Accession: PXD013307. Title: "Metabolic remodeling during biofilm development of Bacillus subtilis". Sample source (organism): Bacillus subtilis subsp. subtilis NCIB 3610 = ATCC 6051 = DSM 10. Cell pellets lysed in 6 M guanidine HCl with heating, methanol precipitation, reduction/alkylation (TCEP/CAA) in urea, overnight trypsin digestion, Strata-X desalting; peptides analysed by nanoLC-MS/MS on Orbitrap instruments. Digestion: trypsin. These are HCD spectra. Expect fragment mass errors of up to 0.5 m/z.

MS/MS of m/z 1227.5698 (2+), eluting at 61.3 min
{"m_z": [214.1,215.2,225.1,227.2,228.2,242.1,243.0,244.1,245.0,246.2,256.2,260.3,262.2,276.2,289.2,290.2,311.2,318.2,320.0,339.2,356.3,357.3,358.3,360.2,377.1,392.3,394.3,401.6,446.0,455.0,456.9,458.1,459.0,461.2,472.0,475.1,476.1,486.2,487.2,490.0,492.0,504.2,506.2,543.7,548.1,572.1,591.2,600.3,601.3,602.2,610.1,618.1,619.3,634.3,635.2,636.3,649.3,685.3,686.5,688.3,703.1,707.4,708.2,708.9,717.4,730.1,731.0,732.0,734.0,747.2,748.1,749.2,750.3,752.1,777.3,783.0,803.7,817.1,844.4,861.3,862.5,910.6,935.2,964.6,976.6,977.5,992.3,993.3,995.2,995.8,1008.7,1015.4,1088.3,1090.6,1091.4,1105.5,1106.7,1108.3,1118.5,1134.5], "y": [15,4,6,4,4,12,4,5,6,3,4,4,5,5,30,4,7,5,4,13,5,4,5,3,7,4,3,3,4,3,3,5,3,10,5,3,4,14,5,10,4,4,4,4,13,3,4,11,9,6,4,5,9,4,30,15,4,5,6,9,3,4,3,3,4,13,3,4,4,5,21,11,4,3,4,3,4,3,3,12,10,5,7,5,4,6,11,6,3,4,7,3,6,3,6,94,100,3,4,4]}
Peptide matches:
1. QINFDEMDNEIPFLLSSGDNR (0.98)
Mods: none; Formula: C105H160N28O38S; Calculated monoisotopic mass: 2453.1169 Da; Mass error: +3.3 ppm; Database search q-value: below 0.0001; Order taken from the database: Q1-I2, F4-E6, M7-I11, P12-L14, G18-D19, N20-R21
Assignments:
mz,ion
1106.7,y19^2
1105.5,y10
635.2,y6
289.2,y2
748.1,y7
636.3,y6+i
214.1,a2
486.2,b4-NH3
730.1,b6-NH3
339.2,b3-NH3
548.1,y5
861.3,y8 or b7-NH3
242.1,b2
749.2,y7+i
600.3,b5-H2O
461.2,y4
225.1,b2-NH3
747.2,b6
356.3,b3
487.2,b4-NH3+i
475.1,a4
844.4,y8-NH3
731.0,b6-NH3+i